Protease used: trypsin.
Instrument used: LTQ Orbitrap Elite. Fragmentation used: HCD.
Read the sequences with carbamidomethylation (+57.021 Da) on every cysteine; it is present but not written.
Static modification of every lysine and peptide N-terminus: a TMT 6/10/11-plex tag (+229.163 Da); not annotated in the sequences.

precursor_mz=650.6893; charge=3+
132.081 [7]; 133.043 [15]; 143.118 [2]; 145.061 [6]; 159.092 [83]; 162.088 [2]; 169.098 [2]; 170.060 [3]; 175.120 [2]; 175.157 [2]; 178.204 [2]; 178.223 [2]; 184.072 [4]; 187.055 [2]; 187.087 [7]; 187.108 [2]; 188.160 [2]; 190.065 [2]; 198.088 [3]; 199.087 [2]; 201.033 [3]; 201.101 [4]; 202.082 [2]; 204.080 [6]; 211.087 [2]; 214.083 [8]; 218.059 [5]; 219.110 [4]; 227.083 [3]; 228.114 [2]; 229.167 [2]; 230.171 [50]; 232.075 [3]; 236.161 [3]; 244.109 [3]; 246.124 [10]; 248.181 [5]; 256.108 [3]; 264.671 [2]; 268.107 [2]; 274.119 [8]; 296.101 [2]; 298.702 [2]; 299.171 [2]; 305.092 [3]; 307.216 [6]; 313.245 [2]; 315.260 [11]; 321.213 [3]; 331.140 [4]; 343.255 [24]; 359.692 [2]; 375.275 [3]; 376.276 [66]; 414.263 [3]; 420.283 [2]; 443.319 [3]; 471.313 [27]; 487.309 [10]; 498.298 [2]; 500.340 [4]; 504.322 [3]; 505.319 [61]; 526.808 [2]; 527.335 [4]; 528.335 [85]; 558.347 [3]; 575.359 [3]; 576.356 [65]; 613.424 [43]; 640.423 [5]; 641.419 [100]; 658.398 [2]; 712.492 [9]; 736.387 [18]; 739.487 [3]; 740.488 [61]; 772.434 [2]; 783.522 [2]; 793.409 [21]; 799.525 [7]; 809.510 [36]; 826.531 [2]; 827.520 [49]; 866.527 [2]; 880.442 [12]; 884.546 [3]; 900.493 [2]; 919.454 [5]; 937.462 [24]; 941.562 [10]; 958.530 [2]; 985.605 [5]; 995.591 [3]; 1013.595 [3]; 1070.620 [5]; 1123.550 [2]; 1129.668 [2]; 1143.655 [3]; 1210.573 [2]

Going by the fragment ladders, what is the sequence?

Converting the precursor at m/z 650.6893 (3+) to neutral mass gives 1949.046 Da.

y series, reading in from the C-terminus, initial value water plus a proton (19.018):
y1 376.276: +357.258 = K(+229.16)
y2 505.319: +129.043 = perhaps E
y3 576.356: +71.037 = A
y4 736.387: +160.031 = C(+57.02)
y5 793.409: +57.022 = G
y6 880.442: +87.033 = S
y7 937.462: +57.020 = G
y8 1123.550: +186.088 = W
y9 1210.573: +87.023 = S
The whole peptide (MH+) lies 739.48 above the last y ion, matching a gap, left open

b ladder from the N-terminus, baseline proton = 1.007:
b1 343.255: +342.248 = L/I with the terminal +229.16
b2 471.313: +128.058 = Q
b3 528.335: +57.022 = G
b4 641.419: +113.084 = L/I
b5 740.488: +99.069 = V
b6 827.520: +87.032 = S
b7 1013.595: +186.075 = W
b8 1070.620: +57.025 = G

Combined: LQGLVSWGSGCA(129.043 Da)K. These steps give only the mass of each gap. Each L may be isoleucine.

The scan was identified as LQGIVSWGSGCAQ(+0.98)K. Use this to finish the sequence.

129.043: Q(+0.98), 129.043 by calculation
Calculated mass 1949.045 Da; observed 1949.046 Da.

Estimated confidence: firm
Annotation: 133.043 (imm C(cam)), 145.061 (int GS), 159.092 (imm W), 169.098 (int VS-H2O), 184.072 (int GSG-H2O), 187.108 (int VS), 190.065 (int GC-CO), 202.082 (int GSG), 204.080 (int CA-CO), 218.059 (int GC), 230.171 (whole tag), 232.075 (int CA), 244.109 (int WG), 246.124 (int SW-CO), 256.108 (int SW-H2O), 274.119 (int SW), 299.171 (int QGI), 305.092 (int SGC), 315.260 (a1), 331.140 (int SWG), 343.255 (b1), 376.276 (y1), 443.319 (a2), 471.313 (b2), 487.309 (y2-H2O), 500.340 (a3), 505.319 (y2), 528.335 (b3), 558.347 (y3-H2O), 576.356 (y3), 613.424 (a4), 641.419 (b4), 712.492 (a5), 736.387 (y4), 740.488 (b5), 793.409 (y5), 799.525 (a6), 809.510 (b6-H2O), 827.520 (b6), 880.442 (y6), 919.454 (y7-H2O), 937.462 (y7), 985.605 (a7), 995.591 (b7-H2O), 1013.595 (b7), 1070.620 (b8), 1123.550 (y8), 1210.573 (y9)